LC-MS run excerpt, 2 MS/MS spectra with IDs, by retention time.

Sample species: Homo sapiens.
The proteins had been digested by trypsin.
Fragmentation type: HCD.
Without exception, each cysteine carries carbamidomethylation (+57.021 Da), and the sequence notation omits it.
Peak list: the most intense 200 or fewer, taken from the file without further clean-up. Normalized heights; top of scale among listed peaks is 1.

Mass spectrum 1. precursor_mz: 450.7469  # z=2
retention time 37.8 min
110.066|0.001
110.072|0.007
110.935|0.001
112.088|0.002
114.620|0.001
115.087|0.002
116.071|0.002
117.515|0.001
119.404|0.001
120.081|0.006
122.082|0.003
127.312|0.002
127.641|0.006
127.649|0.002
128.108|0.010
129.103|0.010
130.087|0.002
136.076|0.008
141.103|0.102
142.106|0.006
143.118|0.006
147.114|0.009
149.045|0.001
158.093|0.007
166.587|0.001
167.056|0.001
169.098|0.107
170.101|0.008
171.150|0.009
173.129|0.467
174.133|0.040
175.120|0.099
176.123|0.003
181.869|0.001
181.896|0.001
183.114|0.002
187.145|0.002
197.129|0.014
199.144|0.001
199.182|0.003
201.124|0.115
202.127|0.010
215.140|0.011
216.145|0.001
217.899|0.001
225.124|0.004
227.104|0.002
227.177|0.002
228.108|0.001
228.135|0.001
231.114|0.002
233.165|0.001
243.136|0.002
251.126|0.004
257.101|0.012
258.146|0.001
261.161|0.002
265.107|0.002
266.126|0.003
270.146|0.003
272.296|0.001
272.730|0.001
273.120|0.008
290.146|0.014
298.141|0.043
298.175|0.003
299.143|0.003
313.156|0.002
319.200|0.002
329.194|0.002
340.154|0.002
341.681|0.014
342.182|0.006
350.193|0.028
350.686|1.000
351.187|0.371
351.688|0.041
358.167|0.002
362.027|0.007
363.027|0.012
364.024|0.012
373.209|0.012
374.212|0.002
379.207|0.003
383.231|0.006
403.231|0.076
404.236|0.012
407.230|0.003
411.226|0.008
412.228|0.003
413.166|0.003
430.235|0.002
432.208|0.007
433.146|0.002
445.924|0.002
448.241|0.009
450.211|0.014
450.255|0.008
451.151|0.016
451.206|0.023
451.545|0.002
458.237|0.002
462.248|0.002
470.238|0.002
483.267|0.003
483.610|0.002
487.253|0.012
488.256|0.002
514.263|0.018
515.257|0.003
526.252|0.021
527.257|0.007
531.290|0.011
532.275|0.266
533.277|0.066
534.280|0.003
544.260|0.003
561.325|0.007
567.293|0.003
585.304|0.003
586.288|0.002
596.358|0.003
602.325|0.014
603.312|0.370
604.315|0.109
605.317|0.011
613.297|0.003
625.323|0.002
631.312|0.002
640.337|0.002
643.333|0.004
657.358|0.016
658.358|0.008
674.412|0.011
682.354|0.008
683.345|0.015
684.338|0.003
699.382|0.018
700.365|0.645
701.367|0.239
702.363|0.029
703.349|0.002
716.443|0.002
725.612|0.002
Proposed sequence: SLPAEIN(deam)R
Reliability: 99%
Peak labels:
112.088 → imm. R-17
141.103 → int(PA-28)
142.106 → int(PA-28) isotope
158.093 → y1-17
169.098 → int(PA)
170.101 → int(PA) isotope
173.129 → a2
174.133 → a2 isotope
175.120 → y1
176.123 → y1 isotope
183.114 → b2-18
201.124 → b2
202.127 → b2 isotope
215.140 → int(EI-28)
216.145 → int(EI-28) isotope
225.124 → int(EI-18)
243.136 → int(EI)
273.120 → y2-17
290.146 → y2
298.141 → int(PAE)
298.175 → b3
299.143 → int(PAE) isotope
341.681 → y6-18^2
342.182 → y6-18^2 isotope
350.686 → y6^2
351.187 → y6^2 isotope
351.688 → y6^2 2nd isotope
403.231 → y3
404.236 → y3 isotope
407.230 → y7^2
411.226 → int(LPAE)
412.228 → int(LPAE) isotope
514.263 → y4-18
526.252 → int(PAEIN(deam))
527.257 → int(PAEIN(deam)) isotope
532.275 → y4
533.277 → y4 isotope
534.280 → y4 2nd isotope
585.304 → y5-18
586.288 → y5-17
603.312 → y5
604.315 → y5 isotope
605.317 → y5 2nd isotope
682.354 → y6-18
700.365 → y6
701.367 → y6 isotope

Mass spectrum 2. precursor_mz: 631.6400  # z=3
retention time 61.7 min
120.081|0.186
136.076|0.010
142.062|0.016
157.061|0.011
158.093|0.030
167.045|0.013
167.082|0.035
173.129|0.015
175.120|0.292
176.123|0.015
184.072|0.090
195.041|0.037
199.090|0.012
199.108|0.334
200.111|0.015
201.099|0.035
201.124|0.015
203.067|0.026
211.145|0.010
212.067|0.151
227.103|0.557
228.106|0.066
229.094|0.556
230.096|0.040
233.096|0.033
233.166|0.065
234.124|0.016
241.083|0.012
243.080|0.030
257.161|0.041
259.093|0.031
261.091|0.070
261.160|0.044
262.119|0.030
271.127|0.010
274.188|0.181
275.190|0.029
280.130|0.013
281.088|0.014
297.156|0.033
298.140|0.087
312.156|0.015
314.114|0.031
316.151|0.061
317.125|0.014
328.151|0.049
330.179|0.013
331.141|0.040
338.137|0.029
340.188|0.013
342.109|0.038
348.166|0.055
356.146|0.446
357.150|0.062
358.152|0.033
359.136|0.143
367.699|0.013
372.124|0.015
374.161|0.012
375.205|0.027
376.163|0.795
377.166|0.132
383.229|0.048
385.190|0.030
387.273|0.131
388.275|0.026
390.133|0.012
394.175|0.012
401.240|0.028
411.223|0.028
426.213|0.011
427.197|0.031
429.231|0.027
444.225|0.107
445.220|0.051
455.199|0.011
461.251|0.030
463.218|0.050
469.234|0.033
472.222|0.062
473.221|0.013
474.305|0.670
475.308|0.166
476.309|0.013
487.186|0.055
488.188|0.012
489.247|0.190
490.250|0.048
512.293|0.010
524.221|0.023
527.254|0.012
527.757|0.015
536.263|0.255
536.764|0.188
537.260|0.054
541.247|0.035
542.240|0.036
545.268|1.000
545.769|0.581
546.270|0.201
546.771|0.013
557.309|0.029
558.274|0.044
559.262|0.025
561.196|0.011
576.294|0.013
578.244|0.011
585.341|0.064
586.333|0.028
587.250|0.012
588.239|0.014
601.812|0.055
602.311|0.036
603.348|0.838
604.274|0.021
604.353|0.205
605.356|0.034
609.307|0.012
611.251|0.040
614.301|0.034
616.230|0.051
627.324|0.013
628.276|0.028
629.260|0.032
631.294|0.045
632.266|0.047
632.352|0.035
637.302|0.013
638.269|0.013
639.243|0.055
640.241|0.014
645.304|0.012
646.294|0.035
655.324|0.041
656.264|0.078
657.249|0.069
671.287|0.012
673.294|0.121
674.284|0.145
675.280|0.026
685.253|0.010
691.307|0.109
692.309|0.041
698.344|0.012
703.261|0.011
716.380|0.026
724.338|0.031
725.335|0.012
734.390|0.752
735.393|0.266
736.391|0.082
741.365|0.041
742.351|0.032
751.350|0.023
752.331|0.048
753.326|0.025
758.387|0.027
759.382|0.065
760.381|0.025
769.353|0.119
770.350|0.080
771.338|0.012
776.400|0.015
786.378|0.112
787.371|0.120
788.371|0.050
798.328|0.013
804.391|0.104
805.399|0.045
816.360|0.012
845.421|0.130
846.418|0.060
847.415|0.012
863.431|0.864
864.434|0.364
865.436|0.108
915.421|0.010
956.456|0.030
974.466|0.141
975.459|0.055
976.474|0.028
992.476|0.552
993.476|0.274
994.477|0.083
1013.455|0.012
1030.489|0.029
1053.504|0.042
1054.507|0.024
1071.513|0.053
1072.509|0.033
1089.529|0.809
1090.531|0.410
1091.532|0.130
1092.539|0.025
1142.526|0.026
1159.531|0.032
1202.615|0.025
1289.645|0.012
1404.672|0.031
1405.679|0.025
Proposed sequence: NNFLN(deam)SLPEEMESLVR
Reliability: 99%
Peak labels:
120.081 → imm. F
158.093 → y1-17
173.129 → int(SL-28)
175.120 → y1
176.123 → y1 isotope
199.108 → int(PE-28)
200.111 → int(PE-28) isotope
201.099 → a2
201.124 → int(SL)
203.067 → int(N(deam)S)
211.145 → int(LP)
212.067 → b2-17
227.103 → int(PE)
228.106 → int(PE) isotope
229.094 → b2
230.096 → b2 isotope
233.096 → int(EM-28)
233.166 → int(FL-28)
234.124 → int(NF-28)
241.083 → int(EE-18)
243.080 → int(EM-18)
257.161 → y2-17
259.093 → int(EE)
261.091 → int(EM)
261.160 → int(FL)
262.119 → int(NF)
274.188 → y2
275.190 → y2 isotope
298.140 → int(LN(deam)S-18)
316.151 → int(LN(deam)S)
338.137 → int(PEE-18)
340.188 → int(LPE)
348.166 → a3
356.146 → int(PEE)
357.150 → int(PEE) isotope
358.152 → int(PEE) 2nd isotope
359.136 → b3-17
367.699 → y6^2
372.124 → int(EEM-18)
375.205 → int(NFL)
376.163 → b3
377.166 → b3 isotope
387.273 → y3
388.275 → y3 isotope
390.133 → int(EEM)
461.251 → a4
463.218 → int(FLN(deam)S)
469.234 → int(LPEE)
472.222 → b4-17
473.221 → b4-17 isotope
474.305 → y4
475.308 → y4 isotope
476.309 → y4 2nd isotope
487.186 → int(PEEM)
488.188 → int(PEEM) isotope
489.247 → b4
490.250 → b4 isotope
536.263 → y9-18^2
536.764 → y9-18^2 isotope
537.260 → y9-18^2 2nd isotope
545.268 → y9^2
545.769 → y9^2 isotope
546.270 → y9^2 2nd isotope
546.771 → y9^2 3rd isotope
585.341 → y5-18
587.250 → b5-17
601.812 → y10^2
602.311 → y10^2 isotope
603.348 → y5
604.274 → b5
604.353 → y5 isotope
605.356 → y5 2nd isotope
616.230 → int(PEEME)
673.294 → b6-18
674.284 → b6-17
691.307 → b6
692.309 → b6 isotope
703.261 → int(PEEMES)
716.380 → y6-18
734.390 → y6
735.393 → y6 isotope
736.391 → y6 2nd isotope
759.382 → y13^2
776.400 → a7
786.378 → b7-18
787.371 → b7-17
788.371 → b7-17 isotope
804.391 → b7
805.399 → b7 isotope
845.421 → y7-18
846.418 → y7-18 isotope
847.415 → y7-18 2nd isotope
863.431 → y7
864.434 → y7 isotope
865.436 → y7 2nd isotope
974.466 → y8-18
992.476 → y8
993.476 → y8 isotope
994.477 → y8 2nd isotope
1013.455 → b9-17
1030.489 → b9
1071.513 → y9-18
1072.509 → y9-18 isotope
1089.529 → y9
1090.531 → y9 isotope
1091.532 → y9 2nd isotope
1092.539 → y9 3rd isotope
1159.531 → b10
1202.615 → y10
1289.645 → y11
1404.672 → y12
1405.679 → y12 isotope